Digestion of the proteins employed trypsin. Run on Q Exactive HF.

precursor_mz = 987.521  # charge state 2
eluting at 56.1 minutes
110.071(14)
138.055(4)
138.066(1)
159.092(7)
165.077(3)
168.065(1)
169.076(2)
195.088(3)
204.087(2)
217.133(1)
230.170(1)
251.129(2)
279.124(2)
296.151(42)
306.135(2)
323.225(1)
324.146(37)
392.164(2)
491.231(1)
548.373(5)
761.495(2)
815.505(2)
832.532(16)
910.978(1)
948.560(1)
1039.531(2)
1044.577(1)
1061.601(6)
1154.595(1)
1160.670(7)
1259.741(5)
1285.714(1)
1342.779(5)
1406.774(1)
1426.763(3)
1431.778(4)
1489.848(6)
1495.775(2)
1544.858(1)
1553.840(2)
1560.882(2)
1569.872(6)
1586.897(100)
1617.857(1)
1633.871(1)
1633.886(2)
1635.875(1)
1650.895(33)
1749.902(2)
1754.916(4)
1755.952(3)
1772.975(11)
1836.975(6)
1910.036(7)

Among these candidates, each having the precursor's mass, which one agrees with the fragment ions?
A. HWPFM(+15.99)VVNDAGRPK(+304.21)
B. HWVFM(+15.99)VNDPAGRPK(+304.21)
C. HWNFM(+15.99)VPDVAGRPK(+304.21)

HWPFM(+15.99)VVNDAGRPK(+304.21), option A. Series b and y, matched ions: 11 for A, 6 for B and 6 for C.

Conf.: almost certain
Labelled peaks: H immonium 110.07, W immonium 159.09, a2+ 296.15, b2-H2O+ 306.14, b2+ 324.15, int(PFM(+15.99)) 392.16, int(PFM(+15.99)V) 491.23, y2+ 548.37, y4+ 761.50, y5-NH3+ 815.51, y5+ 832.53, y7-NH3+ 1044.58, y7+ 1061.60, y8+ 1160.67, y9+ 1259.74, y10-CH4SO+ 1342.78, y10+ 1406.77, y11-CH4SO+ 1489.85, y11+ 1553.84, y12-CH4SO+ 1586.90, y12-NH3+ 1633.87, y12+ 1650.90, y13-CH4SO+ 1772.98, y13+ 1836.98